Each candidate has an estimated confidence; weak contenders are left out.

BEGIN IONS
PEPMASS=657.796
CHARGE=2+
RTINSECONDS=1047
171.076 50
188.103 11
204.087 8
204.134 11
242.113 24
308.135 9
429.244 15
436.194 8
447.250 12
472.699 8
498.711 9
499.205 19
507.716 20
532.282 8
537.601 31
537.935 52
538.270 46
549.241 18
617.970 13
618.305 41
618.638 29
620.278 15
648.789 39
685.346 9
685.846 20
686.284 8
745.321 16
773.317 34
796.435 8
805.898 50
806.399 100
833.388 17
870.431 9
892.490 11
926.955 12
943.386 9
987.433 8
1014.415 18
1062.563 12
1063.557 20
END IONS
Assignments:
620.278: y7
833.388: y9
648.789: precursor-18^2
Call: ENTHNVGAGGC(+57.02)AK
Estimated probability: 0.55
Measured neutral mass: 1313.577 Da

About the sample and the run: Peptides were generated by digestion with trypsin. How were the ions fragmented? By HCD.